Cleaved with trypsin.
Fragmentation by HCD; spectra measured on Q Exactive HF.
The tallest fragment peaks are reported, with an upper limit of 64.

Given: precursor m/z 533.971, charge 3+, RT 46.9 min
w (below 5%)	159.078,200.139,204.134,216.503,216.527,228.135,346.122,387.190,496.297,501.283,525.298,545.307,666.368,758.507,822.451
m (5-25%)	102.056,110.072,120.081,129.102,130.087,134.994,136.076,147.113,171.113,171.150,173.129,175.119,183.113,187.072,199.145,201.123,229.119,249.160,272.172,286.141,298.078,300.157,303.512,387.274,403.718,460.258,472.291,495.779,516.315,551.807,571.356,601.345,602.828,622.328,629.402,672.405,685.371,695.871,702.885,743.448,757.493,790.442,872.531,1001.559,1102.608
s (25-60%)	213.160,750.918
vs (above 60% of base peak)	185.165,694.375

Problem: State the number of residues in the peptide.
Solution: Residue count: 14.

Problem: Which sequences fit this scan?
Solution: VLGEVTEDKLEIVR 0.99

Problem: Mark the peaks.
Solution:
102.056  E immonium
159.078  internal GE-CO
171.113  internal LG
173.129  internal VT-CO
175.119  y1
183.113  internal VT-H2O
185.165  a2
187.072  internal GE
201.123  internal VT
213.160  b2
229.119  internal EV
286.141  internal GEV
300.157  internal LGE
346.122  internal TED
387.190  internal GEVT
387.274  y3
501.283  y8++
516.315  y4
551.807  y9++
601.345  y10++
629.402  y5
685.371  y12-H2O++
694.375  y12++
750.918  y13++
757.493  y6
872.531  y7
1001.559  y8
1102.608  y9

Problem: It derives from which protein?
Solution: GMP synthase [glutamine-hydrolyzing] (guaA, A0A3D9I152, Cohnella phaseoli), residues 400 to 413; number of other genes with the same peptide: 1.

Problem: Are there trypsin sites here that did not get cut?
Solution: 1 skipped, after K9.

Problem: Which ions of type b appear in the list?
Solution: b2.